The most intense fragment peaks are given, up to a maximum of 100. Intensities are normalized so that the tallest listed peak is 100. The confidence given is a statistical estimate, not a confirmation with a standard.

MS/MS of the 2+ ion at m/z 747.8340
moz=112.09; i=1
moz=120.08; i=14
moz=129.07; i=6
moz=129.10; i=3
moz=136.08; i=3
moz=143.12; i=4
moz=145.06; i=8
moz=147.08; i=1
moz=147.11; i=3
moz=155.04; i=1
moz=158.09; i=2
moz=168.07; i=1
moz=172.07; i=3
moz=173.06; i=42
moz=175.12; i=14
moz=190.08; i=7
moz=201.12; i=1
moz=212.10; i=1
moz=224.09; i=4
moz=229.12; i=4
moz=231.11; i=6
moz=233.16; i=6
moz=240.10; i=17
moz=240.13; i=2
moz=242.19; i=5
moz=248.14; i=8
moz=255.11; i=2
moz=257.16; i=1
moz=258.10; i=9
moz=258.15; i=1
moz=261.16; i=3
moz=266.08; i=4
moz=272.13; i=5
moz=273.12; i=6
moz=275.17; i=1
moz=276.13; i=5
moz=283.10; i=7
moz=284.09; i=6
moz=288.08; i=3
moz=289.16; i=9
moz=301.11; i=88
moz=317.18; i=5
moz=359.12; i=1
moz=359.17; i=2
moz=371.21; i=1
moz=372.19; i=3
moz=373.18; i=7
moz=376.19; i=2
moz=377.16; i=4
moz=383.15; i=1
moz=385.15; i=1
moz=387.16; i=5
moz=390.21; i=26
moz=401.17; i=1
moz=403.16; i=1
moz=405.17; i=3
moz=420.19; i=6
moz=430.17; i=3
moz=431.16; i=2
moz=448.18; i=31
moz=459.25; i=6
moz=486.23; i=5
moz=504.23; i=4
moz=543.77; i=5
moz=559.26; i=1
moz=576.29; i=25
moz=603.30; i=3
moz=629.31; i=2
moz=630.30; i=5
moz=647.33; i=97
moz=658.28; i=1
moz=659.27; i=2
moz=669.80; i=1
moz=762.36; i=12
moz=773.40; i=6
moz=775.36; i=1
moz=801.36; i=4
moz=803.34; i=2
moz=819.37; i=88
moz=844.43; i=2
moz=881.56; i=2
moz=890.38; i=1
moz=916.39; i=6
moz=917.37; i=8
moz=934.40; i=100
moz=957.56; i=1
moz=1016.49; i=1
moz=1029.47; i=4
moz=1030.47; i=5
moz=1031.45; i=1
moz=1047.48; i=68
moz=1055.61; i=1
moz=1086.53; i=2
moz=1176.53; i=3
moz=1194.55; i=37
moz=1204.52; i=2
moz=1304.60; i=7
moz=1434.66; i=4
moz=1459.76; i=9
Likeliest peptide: [+43.0058]-EQFLDGDAWTNR
Probability: 90%
Next best: none
Mods: carbamylation on the N-terminus; Elemental formula: C64H91N19O23; Precursor mass error: -0.0 ppm; Intensity explained: 82%; Bond coverage: 11 of 11; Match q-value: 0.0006; Protein match: Calreticulin (Calr, P14211); Species: Mus musculus; Observed mass: 1493.653 Da; Order taken from the database: none
Assigned peaks: 112.09 [imm R-NH3] | 120.08 [imm F] | 145.06 [a1] | 158.09 [y1-NH3] | 173.06 [b1] | 175.12 [y1] | 201.12 [LD-CO internal] | 229.12 [LD internal] | 233.16 [FL-CO internal] | 248.14 [QF-CO internal] | 261.16 [FL internal] | 272.13 [y2-NH3] | 273.12 [a2] | 276.13 [QF internal] | 283.10 [b2-H2O] | 284.09 [b2-NH3] | 288.08 [DGD internal] | 289.16 [y2] | 301.11 [b2] | 359.12 [DGDA internal] | 359.17 [AWT internal] | 373.18 [y3-NH3] | 376.19 [FLD internal] | 390.21 [y3] | 401.17 [LDGD internal] | 420.19 [a3] | 430.17 [b3-H2O] | 431.16 [b3-NH3] | 448.18 [b3] | 559.26 [y4-NH3] | 576.29 [y4] | 629.31 [y5-H2O] | 630.30 [y5-NH3] | 647.33 [y5] | 658.28 [b5-H2O] | 659.27 [b5-NH3] | 762.36 [y6] | 801.36 [y7-H2O] | 819.37 [y7] | 916.39 [y8-H2O] | 917.37 [y8-NH3] | 934.40 [y8] | 1029.47 [y9-H2O] | 1030.47 [y9-NH3] | 1047.48 [y9] | 1194.55 [y10] | 1304.60 [y11-H2O]

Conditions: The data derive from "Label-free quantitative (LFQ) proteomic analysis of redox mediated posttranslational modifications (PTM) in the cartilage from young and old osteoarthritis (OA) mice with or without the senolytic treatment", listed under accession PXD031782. The sample was taken from Mus musculus. The study asks whether intra-articular senolytic treatment (UBX0101, a p53/MDM2 interaction inhibitor) changes oxidative post-translational modifications (advanced glycation and lipoxidation end products) and protein abundance in knee joint cartilage of young and aged mice with surgically induced osteoarthritis. Young (10 week) and aged (19 month) male mice received anterior cruciate ligament transection and then vehicle or UBX0101 injections, and cartilage proteins were analysed by label-free proteomics. The sample: strain: C57BL/6; material: knee joint cartilage; health: osteoarthritis (anterior cruciate ligament transection). The protease used was trypsin. For these measurements the instrument was Q Exactive HF.